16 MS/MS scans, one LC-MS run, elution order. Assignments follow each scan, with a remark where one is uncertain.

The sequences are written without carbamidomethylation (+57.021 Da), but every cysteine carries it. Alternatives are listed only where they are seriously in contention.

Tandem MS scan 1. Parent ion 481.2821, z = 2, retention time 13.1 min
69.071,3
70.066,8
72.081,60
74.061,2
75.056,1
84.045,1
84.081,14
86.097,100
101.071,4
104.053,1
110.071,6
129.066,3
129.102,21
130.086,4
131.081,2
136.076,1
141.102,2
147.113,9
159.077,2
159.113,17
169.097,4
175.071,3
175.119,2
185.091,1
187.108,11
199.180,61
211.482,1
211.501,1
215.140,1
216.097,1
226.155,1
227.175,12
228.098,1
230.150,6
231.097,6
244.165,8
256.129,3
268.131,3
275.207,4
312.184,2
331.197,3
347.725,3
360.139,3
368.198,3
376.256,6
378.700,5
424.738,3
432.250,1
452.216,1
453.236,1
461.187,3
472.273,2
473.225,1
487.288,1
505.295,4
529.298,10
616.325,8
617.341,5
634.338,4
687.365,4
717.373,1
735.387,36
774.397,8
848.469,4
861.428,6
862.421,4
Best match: no peptide assigned

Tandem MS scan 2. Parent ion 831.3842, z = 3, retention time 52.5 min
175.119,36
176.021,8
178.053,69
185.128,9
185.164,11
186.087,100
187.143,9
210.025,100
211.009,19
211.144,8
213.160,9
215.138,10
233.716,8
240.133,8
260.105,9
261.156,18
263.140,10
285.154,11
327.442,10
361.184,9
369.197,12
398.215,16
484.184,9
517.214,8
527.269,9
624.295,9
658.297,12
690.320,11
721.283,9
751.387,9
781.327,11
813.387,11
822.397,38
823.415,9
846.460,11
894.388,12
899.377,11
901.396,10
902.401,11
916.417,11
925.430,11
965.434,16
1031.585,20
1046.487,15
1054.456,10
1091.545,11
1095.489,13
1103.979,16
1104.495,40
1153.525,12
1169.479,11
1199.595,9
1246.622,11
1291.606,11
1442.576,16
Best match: GQVN[Deamidated]GITQHLCLDNSYYEHNK with an M+1 precursor 90%
Explained intensity: 29%
Identified fragments: y2 at 261.156, y3 at 398.215, y5 at 690.320, y8 at 1054.456, y9 at 1169.479, y11 at 1442.576, y17(2+) at 1046.487, y18(2+) at 1103.979, y19(2+) at 1153.525, b2 at 186.087, b3 at 285.154, b16(2+) at 901.396, y14-NH3(2+) at 902.401, y18-NH3(2+) at 1095.489

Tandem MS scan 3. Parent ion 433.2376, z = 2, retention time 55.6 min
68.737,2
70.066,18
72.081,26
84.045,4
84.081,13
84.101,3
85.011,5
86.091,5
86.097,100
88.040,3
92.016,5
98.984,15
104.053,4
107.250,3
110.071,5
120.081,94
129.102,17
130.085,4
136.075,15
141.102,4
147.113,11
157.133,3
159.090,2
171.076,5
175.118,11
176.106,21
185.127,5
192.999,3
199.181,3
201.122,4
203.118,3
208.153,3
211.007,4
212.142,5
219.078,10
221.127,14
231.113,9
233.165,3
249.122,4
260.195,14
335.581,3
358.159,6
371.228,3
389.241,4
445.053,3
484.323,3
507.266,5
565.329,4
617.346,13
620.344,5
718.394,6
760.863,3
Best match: FTLDELK 98%
Explained intensity: 59%
Identified fragments: y1 at 147.113, y2 at 260.195, y3 at 389.241, y5 at 617.346, y6 at 718.394, b2 at 249.122, y1-H2O at 129.102, y1-NH3 at 130.085, y3-H2O at 371.228, b2-H2O at 231.113, a2 at 221.127, int. LDE at 358.159, Imm-E-H2O at 84.045, Imm-K-NH3 at 84.081, Imm-L/I at 86.097, Imm-D at 88.040, Imm-F at 120.081

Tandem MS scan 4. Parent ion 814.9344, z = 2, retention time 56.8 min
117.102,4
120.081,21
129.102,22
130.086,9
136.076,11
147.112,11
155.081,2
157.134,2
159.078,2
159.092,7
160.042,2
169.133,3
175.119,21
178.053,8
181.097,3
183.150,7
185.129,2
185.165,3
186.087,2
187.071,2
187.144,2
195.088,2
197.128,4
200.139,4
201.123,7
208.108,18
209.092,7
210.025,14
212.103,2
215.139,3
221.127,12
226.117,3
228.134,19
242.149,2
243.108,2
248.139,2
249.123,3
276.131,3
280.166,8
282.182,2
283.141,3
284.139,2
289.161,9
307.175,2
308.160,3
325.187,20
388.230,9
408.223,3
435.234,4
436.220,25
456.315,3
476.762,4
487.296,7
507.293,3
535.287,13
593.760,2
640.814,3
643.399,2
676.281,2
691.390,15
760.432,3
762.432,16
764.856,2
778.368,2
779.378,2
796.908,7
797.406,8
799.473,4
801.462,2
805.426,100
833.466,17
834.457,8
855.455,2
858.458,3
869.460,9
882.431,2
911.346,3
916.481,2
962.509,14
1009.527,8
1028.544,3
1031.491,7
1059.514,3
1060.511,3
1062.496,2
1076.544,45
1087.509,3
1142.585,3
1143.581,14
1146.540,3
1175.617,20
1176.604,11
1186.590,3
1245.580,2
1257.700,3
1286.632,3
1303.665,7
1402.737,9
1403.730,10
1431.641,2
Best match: QPVQVNEAAGFVVNR with an M+1 precursor 99%
Explained intensity: 60%
Identified fragments: y1 at 175.119, y2 at 289.161, y3 at 388.230, y4 at 487.296, y6 at 691.390, y7 at 762.432, y8 at 833.466, y9 at 962.509, y10 at 1076.544, y11 at 1175.617, y12 at 1303.665, y13 at 1402.737, b2 at 226.117, b3 at 325.187, y10-NH3 at 1059.514, y12-NH3 at 1286.632, b2-H2O at 208.108, b2-NH3 at 209.092, b3-H2O at 307.175, b3-NH3 at 308.160, b4-H2O at 435.234, b4-NH3 at 436.220, b5-NH3 at 535.287, b7-NH3 at 778.368, parent-H2O(2+) at 805.426, int. PV-CO at 169.133, int. PV at 197.128, int. VQ-CO at 200.139, int. VQ at 228.134, Imm-F at 120.081, b7-NH3 isotope at 779.378, y10-NH3 isotope at 1060.511, y13 isotope at 1403.730

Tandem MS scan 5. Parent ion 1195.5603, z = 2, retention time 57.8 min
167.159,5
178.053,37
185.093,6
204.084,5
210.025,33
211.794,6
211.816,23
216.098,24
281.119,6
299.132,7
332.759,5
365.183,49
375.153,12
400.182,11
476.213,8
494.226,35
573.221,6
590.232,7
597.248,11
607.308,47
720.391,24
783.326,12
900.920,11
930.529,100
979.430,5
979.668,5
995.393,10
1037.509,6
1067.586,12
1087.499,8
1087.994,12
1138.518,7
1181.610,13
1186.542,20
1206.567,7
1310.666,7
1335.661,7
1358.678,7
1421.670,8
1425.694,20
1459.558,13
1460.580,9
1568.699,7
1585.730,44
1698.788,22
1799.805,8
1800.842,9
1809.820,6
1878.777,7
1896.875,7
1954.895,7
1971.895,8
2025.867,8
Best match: NTTTGDTLCDENHPIILESMK with an M+1 precursor 99%
Explained intensity: 65%
Identified fragments: y3 at 365.183, y4 at 494.226, y5 at 607.308, y6 at 720.391, y8 at 930.529, y9 at 1067.586, y10 at 1181.610, y11 at 1310.666, y12 at 1425.694, y13 at 1585.730, y14 at 1698.788, y17 at 1971.895, y19(2+) at 1087.499, b2 at 216.098, b6 at 590.232, b13 at 1459.558, y4-H2O at 476.213, y13-NH3 at 1568.699, y16-H2O at 1896.875, y17-NH3 at 1954.895, b3-H2O at 299.132, b4-H2O at 400.182, b6-NH3 at 573.221, parent-NH3(2+) at 1186.542, y19(2+) isotope at 1087.994

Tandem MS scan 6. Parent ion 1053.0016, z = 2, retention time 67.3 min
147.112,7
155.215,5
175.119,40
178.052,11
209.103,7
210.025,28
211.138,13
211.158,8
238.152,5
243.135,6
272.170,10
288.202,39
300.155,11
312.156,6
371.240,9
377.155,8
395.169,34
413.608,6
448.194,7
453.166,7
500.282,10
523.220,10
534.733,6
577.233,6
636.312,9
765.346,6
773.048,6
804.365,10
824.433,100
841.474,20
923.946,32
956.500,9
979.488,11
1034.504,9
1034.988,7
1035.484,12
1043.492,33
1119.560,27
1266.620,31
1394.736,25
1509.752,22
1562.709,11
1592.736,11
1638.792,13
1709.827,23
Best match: EQHAEDKFYDVLEEVPR with an M+1 precursor 99%
Explained intensity: 51%
Identified fragments: y1 at 175.119, y2 at 272.170, y3 at 371.240, y4 at 500.282, y7 at 841.474, y8 at 956.500, y9 at 1119.560, y10 at 1266.620, y11 at 1394.736, y12 at 1509.752, y13 at 1638.792, y14 at 1709.827, y15(2+) at 923.946, b3 at 395.169, b3-H2O at 377.155, b4-H2O at 448.194, b5-H2O at 577.233, parent-H2O(2+) at 1043.492, int. HA at 209.103, int. LE at 243.135

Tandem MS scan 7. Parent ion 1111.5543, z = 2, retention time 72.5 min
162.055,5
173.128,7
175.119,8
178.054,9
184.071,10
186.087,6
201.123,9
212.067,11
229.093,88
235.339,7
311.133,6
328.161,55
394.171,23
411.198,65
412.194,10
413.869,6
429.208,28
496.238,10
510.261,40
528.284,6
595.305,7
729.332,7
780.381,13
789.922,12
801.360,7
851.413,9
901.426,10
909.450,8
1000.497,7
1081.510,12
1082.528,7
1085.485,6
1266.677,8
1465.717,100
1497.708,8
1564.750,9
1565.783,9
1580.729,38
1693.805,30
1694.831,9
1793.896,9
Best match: NNVTVLDPSSITEAGQVDAYK with an M+1 precursor 99%
Explained intensity: 73%
Identified fragments: y4 at 496.238, y5 at 595.305, y7 at 780.381, y8 at 851.413, y10 at 1081.510, y14 at 1465.717, y15 at 1580.729, y16 at 1693.805, b2 at 229.093, b3 at 328.161, b4 at 429.208, b5 at 528.284, b2-NH3 at 212.067, b3-NH3 at 311.133, b4-H2O at 411.198, b5-H2O at 510.261, int. VT-CO at 173.128, int. GQ at 186.087, int. VT at 201.123

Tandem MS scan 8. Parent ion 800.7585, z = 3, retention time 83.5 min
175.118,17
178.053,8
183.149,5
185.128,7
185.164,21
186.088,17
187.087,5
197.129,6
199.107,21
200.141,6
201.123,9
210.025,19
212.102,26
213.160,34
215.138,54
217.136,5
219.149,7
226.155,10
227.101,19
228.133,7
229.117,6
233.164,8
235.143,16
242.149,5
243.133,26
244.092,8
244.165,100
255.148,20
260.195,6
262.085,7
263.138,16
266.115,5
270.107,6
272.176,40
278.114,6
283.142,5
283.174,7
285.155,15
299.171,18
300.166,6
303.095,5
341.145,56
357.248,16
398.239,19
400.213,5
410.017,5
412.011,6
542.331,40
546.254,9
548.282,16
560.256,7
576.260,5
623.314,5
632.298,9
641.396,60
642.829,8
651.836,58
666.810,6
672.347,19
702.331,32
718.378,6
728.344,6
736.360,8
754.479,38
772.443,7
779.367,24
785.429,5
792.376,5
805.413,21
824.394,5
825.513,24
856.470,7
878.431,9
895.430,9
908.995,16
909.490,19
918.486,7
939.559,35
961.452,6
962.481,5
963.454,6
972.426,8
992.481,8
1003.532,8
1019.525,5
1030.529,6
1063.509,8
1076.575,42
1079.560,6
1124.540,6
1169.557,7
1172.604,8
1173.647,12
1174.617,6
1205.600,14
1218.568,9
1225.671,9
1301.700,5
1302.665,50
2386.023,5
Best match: IEPNEPGKGYEFVNAIVGGAIPK with an M+1 precursor 75%; IEPN[Deamidated]EPGKGYEFVNAIVGGAIPK 15%
Identified fragments (best match): y2 at 244.165, y3 at 357.248, y6 at 542.331, y7 at 641.396, y8 at 754.479, y9 at 825.513, y10 at 939.559, y18(2+) at 908.995, y20(2+) at 1030.529, b2 at 243.133, y2-H2O at 226.155, b14-NH3(2+) at 779.367, a2 at 215.138, int. GGA at 186.088, int. GAI at 242.149, int. PGK at 283.174, int. VNA at 285.155, int. NAI at 299.171, int. EPN at 341.145, int. VNAI at 398.239, int. PNEPGK at 623.314, int. PGKGYE at 632.298, y18(2+) isotope at 909.490

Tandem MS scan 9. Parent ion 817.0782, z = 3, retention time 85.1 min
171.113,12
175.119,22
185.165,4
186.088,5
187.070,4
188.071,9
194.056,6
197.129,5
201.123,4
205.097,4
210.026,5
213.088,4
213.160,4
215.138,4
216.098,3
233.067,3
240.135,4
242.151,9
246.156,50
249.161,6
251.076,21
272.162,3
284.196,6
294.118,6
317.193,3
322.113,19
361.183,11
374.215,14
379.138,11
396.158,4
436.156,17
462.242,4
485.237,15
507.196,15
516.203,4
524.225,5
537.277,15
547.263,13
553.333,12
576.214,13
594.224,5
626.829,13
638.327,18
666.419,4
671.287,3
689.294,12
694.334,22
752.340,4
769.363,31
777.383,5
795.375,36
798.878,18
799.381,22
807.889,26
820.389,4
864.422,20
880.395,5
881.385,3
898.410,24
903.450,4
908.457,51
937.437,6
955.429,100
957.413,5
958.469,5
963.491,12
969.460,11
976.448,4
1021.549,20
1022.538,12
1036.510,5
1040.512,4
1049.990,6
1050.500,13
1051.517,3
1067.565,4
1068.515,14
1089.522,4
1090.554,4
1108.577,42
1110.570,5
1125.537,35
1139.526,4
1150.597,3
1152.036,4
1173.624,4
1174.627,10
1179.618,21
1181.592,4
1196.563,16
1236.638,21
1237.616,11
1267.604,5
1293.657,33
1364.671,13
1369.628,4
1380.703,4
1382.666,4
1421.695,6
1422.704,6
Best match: LGIPTALTNDANAAGIGEMTYGAAR with an M+1 precursor 98%
Explained intensity: 36%
Identified fragments: y1 at 175.119, y2 at 246.156, y3 at 317.193, y4 at 374.215, y5 at 537.277, y6 at 638.327, y7 at 769.363, y8 at 898.410, y9 at 955.429, y10 at 1068.515, y11 at 1125.537, y12 at 1196.563, y13 at 1267.604, b2 at 171.113, b3 at 284.196, b6 at 553.333, b7 at 666.419, b11 at 1067.565, b15 at 1380.703, y7-NH3 at 752.340, y8-H2O at 880.395, y8-NH3 at 881.385, y10-H2O at 1050.500, int. AGI at 242.151, int. MTY at 396.158

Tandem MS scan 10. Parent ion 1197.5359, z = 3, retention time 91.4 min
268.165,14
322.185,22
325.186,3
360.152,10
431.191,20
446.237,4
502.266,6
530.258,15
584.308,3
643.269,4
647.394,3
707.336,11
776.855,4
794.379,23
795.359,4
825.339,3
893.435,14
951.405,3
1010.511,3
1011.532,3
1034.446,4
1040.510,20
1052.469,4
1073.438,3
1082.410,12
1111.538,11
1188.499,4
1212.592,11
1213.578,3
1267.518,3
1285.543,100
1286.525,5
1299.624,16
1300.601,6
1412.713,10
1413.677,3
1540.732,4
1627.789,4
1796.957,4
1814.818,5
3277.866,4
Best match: SGYNSTNTQVGMGMENYQSQLSTAFVSGNVDFR with an M+1 precursor 65%; SGYNSTNTQVGMGMEN[Deamidated]YQSQLSTAFVSGNVDFR 20%
Identified fragments (best match): y2 at 322.185, y6 at 707.336, y7 at 794.379, y8 at 893.435, y9 at 1040.510, y10 at 1111.538, y11 at 1212.592, y12 at 1299.624, y13 at 1412.713, y15 at 1627.789, b8 at 825.339, b10 at 1052.469, b10-H2O at 1034.446

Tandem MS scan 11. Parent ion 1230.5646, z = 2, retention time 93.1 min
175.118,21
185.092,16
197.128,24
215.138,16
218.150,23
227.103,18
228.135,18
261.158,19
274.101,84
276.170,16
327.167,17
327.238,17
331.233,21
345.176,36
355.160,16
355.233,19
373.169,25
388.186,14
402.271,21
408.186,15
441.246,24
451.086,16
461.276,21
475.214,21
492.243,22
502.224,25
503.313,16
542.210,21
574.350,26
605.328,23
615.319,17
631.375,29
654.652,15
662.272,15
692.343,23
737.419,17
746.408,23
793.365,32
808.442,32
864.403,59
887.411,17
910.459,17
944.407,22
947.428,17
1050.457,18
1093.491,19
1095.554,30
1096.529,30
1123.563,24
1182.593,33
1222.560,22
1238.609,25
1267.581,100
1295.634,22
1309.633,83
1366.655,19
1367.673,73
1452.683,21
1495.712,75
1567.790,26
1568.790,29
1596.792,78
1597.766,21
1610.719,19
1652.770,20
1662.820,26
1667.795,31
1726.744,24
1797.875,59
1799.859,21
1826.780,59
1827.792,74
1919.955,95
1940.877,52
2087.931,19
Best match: TDGVFLTDDEVGDWYDQTAIAK with an M+1 precursor 99%
Explained intensity: 33%
Identified fragments: y2 at 218.150, y3 at 331.233, y4 at 402.271, y5 at 503.313, y6 at 631.375, y7 at 746.408, y9 at 1095.554, y11 at 1267.581, y12 at 1366.655, y13 at 1495.712, y14 at 1610.719, y16 at 1826.780, y19(2+) at 1093.491, b3 at 274.101, b4 at 373.169, b4-H2O at 355.160, b5-H2O at 502.224, b6-H2O at 615.319, a4 at 345.176, int. VFLT at 461.276, y16 isotope at 1827.792

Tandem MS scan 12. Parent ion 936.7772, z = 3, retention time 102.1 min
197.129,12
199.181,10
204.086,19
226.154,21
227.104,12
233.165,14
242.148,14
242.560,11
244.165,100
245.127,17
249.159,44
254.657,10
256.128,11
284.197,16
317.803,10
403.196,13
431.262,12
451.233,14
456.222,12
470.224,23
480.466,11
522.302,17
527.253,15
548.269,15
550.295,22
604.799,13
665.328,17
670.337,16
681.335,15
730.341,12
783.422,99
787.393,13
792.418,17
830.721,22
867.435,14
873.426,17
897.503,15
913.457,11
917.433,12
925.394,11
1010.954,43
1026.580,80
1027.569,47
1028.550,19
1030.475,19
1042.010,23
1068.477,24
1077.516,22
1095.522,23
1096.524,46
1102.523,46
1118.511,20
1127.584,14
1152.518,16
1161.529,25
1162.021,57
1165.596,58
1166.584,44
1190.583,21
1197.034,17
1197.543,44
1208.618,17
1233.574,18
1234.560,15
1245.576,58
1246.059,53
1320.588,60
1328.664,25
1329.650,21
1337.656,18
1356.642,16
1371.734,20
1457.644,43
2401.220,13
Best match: GIFPASVDFSTDLHSMGQWIQEGER with an M+1 precursor 90%
Explained intensity: 30%
Identified fragments: y7 at 917.433, y9 at 1102.523, y10 at 1233.574, y11 at 1320.588, y12 at 1457.644, y17(2+) at 1010.954, y18(2+) at 1068.477, y20(2+) at 1161.529, y21(2+) at 1197.034, y22(2+) at 1245.576, b8 at 787.393, b20(2+) at 1095.522, y20-H2O(2+) at 1152.518, b19-NH3(2+) at 1030.475, int. PAS at 256.128, int. FPAS at 403.196, int. PASVD at 470.224, y20(2+) isotope at 1162.021, y21(2+) isotope at 1197.543

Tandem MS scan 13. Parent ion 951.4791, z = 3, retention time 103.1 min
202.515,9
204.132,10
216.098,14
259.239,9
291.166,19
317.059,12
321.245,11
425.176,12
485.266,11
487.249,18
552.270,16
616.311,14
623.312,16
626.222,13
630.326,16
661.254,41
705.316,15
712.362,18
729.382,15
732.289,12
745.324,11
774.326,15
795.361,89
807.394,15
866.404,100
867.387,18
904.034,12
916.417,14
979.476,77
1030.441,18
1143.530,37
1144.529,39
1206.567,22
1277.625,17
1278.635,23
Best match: AVVNTMLPGNYGGDALANLIAGDANFSGK with an M+2 precursor 85%
Explained intensity: 66%
Identified fragments: y2 at 204.132, y3 at 291.166, y5 at 552.270, y6 at 623.312, y8 at 795.361, y9 at 866.404, y10 at 979.476, y13 at 1277.625, b5 at 485.266, b6 at 616.311, b7 at 729.382, y13-H2O(2+) at 630.326, b7-NH3 at 712.362, b11-NH3 at 1143.530, int. NT at 216.098, b11-NH3 isotope at 1144.529, y13 isotope at 1278.635

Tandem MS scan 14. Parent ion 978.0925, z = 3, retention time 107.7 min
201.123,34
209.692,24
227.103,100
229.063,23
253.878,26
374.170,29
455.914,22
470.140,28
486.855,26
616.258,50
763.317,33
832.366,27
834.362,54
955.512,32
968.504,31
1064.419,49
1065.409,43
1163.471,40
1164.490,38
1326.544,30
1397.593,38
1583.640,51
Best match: NMPEFSEELASLADAYVDDAFGSCHR with an M+1 precursor 70%; NM[Oxidation]PEFSQDLASLADAYVDDAFGSCHR 20%
Identified fragments (best match): y5 at 616.258, y6 at 763.317, y7 at 834.362, y9 at 1064.419, y10 at 1163.471, y11 at 1326.544, y12 at 1397.593, y14 at 1583.640, b2-NH3 at 229.063, int. SL at 201.123, int. PE at 227.103, int. PEF at 374.170

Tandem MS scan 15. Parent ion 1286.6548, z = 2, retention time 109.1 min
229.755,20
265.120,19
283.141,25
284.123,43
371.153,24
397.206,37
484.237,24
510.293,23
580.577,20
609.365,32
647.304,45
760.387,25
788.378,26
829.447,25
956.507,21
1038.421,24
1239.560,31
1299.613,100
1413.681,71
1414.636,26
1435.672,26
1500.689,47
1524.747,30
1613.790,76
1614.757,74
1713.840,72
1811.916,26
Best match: YSPN[Deamidated]AILVVISNPMDTMTYLSLK with an M+1 precursor 90%
Explained intensity: 53%
Identified fragments: y8 at 956.507, y11 at 1299.613, y12 at 1413.681, y13 at 1500.689, y14 at 1613.790, y16 at 1811.916, b6 at 647.304, b7 at 760.387, int. PN[Deamidated]A at 284.123, int. SPN[Deamidated]A at 371.153, int. PN[Deamidated]AI at 397.206, int. PN[Deamidated]AIL at 510.293

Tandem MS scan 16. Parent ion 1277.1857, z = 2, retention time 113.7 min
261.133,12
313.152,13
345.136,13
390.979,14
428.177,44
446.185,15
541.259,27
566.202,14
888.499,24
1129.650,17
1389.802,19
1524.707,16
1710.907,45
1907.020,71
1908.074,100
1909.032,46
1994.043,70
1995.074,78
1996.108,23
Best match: DTGATISPVSSFIFLQGLETLSLR with an M+1 precursor 60%
Identified fragments: y10 at 1129.650, y12 at 1389.802, b4 at 345.136, b5 at 446.185, b5-H2O at 428.177, b6-H2O at 541.259

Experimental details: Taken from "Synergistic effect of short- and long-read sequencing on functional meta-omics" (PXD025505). The study compares short-read, long-read and hybrid metagenomic assemblies for gene and protein prediction. For one human fecal sample from a healthy volunteer, metatranscriptomic and metaproteomic data were used to check the metagenome-based protein predictions. The single metaproteomic run is searched against the predicted protein databases. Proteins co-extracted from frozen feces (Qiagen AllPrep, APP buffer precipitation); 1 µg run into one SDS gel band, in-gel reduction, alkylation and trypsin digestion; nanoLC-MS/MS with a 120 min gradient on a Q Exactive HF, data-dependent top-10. Conditions of this sample: organism: human gut metagenome; material: feces; clinical group: healthy; extract: protein fraction from sequential DNA/RNA/protein extraction, in-gel tryptic digest. Enzyme: trypsin. Recorded on Q Exactive HF.